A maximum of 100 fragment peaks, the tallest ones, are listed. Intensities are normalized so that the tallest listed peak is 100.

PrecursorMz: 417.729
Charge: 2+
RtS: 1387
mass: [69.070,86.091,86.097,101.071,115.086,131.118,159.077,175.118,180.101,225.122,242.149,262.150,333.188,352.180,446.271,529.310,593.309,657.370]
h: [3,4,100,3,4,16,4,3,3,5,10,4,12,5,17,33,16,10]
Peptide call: IQM[+15.9949]LASR
Estimated probability: 0.99
Lower-ranked matches: none
Modifications: oxidation on M3
Calculated mass: 833.4429 Da
Bonds covered: 5 of 6
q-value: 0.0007
Measured neutral mass: 833.443 Da
Stretches of unproven order: I1-Q2
Peak annotations: y1 (175.12), y2 (262.15), y3 (333.19), y4 (446.27), y5 (593.31), b2 (242.15), y5-CH4SO (529.31), y6-CH4SO (657.37), y6-H2O^2 (352.18), b2-NH3 (225.12), internal AS (159.08), Imm-L/I (86.10), Imm-Q (101.07)

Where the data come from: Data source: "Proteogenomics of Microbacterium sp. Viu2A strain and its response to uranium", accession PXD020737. Taxon: Microbacterium sp. Sample details: strain: Viu2A. Digestion: trypsin. MS instrument: Q Exactive HF.